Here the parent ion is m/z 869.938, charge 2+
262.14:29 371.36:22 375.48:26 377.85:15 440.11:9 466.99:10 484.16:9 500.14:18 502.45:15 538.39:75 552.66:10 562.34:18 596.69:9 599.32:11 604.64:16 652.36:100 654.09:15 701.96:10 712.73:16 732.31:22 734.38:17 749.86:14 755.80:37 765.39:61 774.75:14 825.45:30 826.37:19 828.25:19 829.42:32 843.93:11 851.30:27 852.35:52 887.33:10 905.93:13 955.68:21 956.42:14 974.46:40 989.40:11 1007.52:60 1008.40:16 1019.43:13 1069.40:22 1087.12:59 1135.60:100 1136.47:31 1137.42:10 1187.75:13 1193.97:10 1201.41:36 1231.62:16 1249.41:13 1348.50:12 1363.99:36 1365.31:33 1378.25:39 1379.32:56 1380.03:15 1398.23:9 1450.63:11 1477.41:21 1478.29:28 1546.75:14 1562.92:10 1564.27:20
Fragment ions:
262.14,y2
538.39,y4
652.36,y5
765.39,y6
1007.52,y8
1135.60,y9
755.80,y12++
732.31,b6
974.46,b8
1231.62,y10-NH3
956.42,b8-H2O
1546.75,b13-H2O
1008.40,y8 isotope
1136.47,y9 isotope
Suggested sequence: LDM(+15.99)DIQEILNYISR
Probability: 99%
Modified residues: oxidation on M3 | Elemental formula: C75H123N19O26S | Calculated mass: 1737.8607 Da | Intensity explained: 38% | Protein match: Phosphatidylinositol 3,4,5-trisphosphate 5-phosphatase 2 (INPPL1, O15357) | Measured neutral mass: 1737.861 Da | Order not fixed by the main ion series: L1-D2, M3-I5, E7-I8, Y11-I12, S13-R14

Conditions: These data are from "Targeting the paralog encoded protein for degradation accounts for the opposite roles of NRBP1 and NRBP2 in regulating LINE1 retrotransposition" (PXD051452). Species sampled: Homo sapiens. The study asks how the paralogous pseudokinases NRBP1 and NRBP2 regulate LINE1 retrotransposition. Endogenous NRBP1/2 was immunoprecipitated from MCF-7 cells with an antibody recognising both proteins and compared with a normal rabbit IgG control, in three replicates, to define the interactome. Protease: trypsin. Fragment tolerance: 0.5 m/z.